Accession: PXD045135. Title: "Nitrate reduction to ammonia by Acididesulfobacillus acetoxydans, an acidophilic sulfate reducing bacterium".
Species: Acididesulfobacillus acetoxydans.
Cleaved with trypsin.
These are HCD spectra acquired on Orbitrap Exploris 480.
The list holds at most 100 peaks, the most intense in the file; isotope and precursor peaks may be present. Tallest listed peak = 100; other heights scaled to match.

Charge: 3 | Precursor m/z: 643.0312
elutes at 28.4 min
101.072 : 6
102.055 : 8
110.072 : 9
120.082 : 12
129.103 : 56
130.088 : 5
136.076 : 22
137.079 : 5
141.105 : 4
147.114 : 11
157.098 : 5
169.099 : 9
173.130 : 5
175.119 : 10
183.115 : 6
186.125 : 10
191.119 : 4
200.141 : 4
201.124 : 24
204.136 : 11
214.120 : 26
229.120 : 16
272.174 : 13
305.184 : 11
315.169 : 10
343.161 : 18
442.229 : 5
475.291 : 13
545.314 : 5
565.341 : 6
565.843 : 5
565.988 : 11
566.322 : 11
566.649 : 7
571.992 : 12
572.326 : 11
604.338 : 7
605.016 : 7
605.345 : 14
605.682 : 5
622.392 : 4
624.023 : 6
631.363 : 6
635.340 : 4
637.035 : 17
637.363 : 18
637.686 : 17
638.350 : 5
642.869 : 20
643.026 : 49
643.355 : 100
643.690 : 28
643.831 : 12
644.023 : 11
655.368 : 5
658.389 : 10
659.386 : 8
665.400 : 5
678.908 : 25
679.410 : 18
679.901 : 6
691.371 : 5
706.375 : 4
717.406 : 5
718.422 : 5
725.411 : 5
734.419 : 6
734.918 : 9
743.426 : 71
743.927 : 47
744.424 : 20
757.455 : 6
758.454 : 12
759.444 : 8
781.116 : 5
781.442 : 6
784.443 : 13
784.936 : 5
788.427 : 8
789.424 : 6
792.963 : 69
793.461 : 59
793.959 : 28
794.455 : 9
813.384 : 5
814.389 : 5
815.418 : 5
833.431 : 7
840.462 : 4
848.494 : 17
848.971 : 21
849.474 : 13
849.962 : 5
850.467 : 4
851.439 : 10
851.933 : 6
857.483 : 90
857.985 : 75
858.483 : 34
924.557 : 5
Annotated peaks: 147.114 y1 +K | 204.136 y2 +G | 305.184 y3 +T | 475.291 y5 +GL | 604.338 y6 +E | 565.341 y10^2+ | 678.908 y12^2+ +NL | 743.426 y13^2+ +E | 792.963 y14^2+ +V | 857.483 y15^2+ +E | 571.992 y15^3+ | 605.016 y16^3+ +V | 624.023 y17^3+ +G | 214.120 b3 +GGV | 343.161 b4 +E | 442.229 b5 +V | 129.103 y1-H2O | 130.088 y1-NH3 | 201.124 y4-NH3^2+ | 734.419 y13-H2O^2+ | 734.918 y13-NH3^2+ | 784.443 y14-NH3^2+ | 848.971 y15-NH3^2+ | 186.125 a3 | 315.169 a4 | 643.026 precursor^3+ | 157.098 int(GV) | 229.120 int(VE) | 101.072 Q immonium | 102.055 E immonium | 565.843 y10^2+ isotope | 572.326 y15^3+ isotope | 605.345 y16^3+ isotope | 605.682 y16^3+ 2nd isotope | 643.355 precursor^3+ isotope | 643.690 precursor^3+ 2nd isotope | 644.023 precursor^3+ 3rd isotope | 679.410 y12^2+ isotope | 743.927 y13^2+ isotope | 744.424 y13^2+ 2nd isotope | 793.461 y14^2+ isotope | 793.959 y14^2+ 2nd isotope | 794.455 y14^2+ 3rd isotope | 849.474 y15-NH3^2+ isotope | 857.985 y15^2+ isotope | 858.483 y15^2+ 2nd isotope
Suggested sequence: GGVEVENLRKQLEGLTGK
Chance of being right: 99%
Other possibilities: none found
Monoisotopic mass: 1926.0534 Da | Mass error: +9.5 ppm | Backbone bonds with an ion: 12 of 17 | Protein match: Small ribosomal subunit protein uS3 (rpsC, A0A8S0XVA3) | Neutral mass: 1926.072 Da | Order not shown by the fragments: N7-L8, R9-L12, G14-L15